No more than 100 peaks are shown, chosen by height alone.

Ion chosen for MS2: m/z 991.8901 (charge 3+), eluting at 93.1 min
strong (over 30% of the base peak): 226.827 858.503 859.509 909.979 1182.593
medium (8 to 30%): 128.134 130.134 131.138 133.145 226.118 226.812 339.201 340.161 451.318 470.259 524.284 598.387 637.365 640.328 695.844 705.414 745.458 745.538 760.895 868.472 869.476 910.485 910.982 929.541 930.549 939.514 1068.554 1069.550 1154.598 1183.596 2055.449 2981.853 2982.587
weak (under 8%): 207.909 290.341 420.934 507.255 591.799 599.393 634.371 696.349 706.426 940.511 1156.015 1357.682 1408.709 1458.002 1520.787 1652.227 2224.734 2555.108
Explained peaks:
mz,ion
451.32,y1
598.39,y2
858.50,y4
929.54,y5
634.37,b3
705.41,b4
868.47,b5
939.51,b6
1068.55,b7
1182.59,b8
1520.79,b11
1154.60,a8
226.12,PQ internal
339.20,PQI internal
340.16,NPQ internal
524.28,PQIAN internal
637.37,PQIANL internal
128.13,tag reporter
130.13,tag reporter
131.14,tag reporter
133.15,tag reporter
599.39,y2 isotope
859.51,y4 isotope
869.48,b5 isotope
930.55,y5 isotope
940.51,b6 isotope
1069.55,b7 isotope
1183.60,b8 isotope
Proposed sequence: (+304.21)-ITDAYAENPQIANLLLAPYFK(+304.21)
Est. probability: 99%
Modified residues: a TMTpro tag on the N-terminus and a TMTpro tag on K21
Calculated mass: 2972.6508 Da
Precursor mass error: -0.8 ppm
Bond coverage: 11 of 20
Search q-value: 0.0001
Order taken from the database: I1-D3, P9-I11, A12-L16, P18-Y19

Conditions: Protease: trypsin. The instrument in this experiment was Orbitrap Fusion Lumos.